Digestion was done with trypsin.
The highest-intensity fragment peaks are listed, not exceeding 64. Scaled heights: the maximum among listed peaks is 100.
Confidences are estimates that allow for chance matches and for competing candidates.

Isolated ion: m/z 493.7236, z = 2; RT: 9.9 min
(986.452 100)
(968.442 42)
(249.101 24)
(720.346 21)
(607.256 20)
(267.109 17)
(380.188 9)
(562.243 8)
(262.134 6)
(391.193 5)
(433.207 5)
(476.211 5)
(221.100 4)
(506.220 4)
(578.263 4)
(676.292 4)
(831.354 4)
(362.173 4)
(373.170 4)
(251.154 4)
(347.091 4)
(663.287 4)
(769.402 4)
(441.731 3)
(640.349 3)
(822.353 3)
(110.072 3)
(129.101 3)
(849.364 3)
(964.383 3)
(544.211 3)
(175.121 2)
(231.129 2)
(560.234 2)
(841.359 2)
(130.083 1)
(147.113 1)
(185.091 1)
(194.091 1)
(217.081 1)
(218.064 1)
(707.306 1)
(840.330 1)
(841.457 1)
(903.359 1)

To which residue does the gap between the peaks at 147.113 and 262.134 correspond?
gap=115.021; residue=aspartate (D); residue mass=115.027

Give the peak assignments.
147.113 -> y_1 +K, 262.134 -> y_2 +D, 391.193 -> y_3 +E, 506.220 -> y_4 +D, 607.256 -> y_5 +T, 720.346 -> y_6 +L, 267.109 -> b_2 +EH, 380.188 -> b_3 +L, 840.330 -> b_7, 129.101 -> y_1-18, 130.083 -> y_1-17, 373.170 -> y_3-18, 249.101 -> b_2-18, 362.173 -> b_3-18, 578.263 -> b_5-18, 707.306 -> b_6-18, 822.353 -> b_7-18, 986.452 -> precursor, 110.072 -> imm. H

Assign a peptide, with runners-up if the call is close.
EHLTDEDK
P(correct): 0.99